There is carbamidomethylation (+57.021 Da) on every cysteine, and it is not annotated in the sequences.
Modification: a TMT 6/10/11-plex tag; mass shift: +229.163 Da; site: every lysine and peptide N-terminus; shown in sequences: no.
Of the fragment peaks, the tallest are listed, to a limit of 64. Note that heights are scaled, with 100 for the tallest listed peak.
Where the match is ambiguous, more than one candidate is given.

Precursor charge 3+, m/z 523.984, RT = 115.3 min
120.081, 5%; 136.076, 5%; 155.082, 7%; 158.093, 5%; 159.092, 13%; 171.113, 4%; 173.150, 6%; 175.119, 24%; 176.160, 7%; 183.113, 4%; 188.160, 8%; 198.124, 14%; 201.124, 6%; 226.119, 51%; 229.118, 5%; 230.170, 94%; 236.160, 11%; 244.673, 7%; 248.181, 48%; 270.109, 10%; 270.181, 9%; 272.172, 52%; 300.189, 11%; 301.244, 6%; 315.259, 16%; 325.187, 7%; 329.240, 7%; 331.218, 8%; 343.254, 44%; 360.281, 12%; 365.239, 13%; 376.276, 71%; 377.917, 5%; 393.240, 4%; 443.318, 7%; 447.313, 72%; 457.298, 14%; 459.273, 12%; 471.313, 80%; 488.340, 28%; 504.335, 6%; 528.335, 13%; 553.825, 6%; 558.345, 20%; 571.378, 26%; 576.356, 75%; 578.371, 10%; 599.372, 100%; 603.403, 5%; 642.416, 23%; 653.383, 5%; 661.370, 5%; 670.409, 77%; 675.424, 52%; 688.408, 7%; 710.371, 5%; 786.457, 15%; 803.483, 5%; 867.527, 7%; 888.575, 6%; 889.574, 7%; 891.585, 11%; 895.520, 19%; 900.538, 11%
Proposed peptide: LQQAPQVEAK (99%)
Modifications: only the fixed ones
Theoretical neutral mass: 1568.9292 Da
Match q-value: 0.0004
Source protein: Tensin-4 (TNS4, Q8IZW8)
Order not fixed by the main ion series: none
Ion assignments: y1 at 376.276; y2 at 447.313; y3 at 576.356; y4 at 675.424; y5 at 803.483; y6 at 900.538; b1 at 343.254; b2 at 471.313; b3 at 599.372; b4 at 670.409; b6 at 895.520; y3-H2O at 558.345; y5-NH3 at 786.457; y5-H2O^2+ at 393.240; b4-NH3 at 653.383; a1 at 315.259; a2 at 443.318; a3 at 571.378; a4 at 642.416; a6 at 867.527; int(PQ-CO) at 198.124; int(VE-CO) at 201.124; int(PQ) at 226.119; int(VE) at 229.118; int(PQV) at 325.187; cleaved tag at 230.170

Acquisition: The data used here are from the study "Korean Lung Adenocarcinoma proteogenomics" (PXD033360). Species: Homo sapiens. The peptides result from digestion with trypsin. Which instrument and fragmentation? Q Exactive and HCD.